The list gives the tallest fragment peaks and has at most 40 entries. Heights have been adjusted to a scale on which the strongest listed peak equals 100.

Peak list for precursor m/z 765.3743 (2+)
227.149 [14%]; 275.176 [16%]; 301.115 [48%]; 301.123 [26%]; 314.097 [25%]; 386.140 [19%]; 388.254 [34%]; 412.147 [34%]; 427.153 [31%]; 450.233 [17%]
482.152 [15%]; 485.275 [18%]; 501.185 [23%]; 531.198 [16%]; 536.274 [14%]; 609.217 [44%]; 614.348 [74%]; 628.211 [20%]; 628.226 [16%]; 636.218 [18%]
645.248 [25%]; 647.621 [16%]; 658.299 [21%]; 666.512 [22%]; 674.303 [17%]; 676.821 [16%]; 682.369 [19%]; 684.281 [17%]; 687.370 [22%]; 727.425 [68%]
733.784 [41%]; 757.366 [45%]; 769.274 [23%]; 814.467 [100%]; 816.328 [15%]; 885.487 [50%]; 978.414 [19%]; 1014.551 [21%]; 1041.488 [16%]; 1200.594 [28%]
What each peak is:
- y2 +QK, 275.176
- y3 +I, 388.254
- y5 +PE, 614.348
- y6 +L, 727.425
- y7 +S, 814.467
- y8 +A, 885.487
- y9 +E, 1014.551
- y11 +DA, 1200.594
- b6, 645.248
- b4-18, 427.153
- b6-17, 628.226
- NDA internal, 301.115
Plausible peptides:
#1 NTNDAEASLPEIQK - 0.99
PTMs: none; Theoretical neutral mass: 1528.7369 Da; Precursor mass error: -1.9 ppm

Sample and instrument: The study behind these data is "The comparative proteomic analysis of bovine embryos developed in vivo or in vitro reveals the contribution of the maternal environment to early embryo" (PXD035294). Organism of origin: Bos taurus. Digestion of the proteins employed trypsin. MS instrument: timsTOF.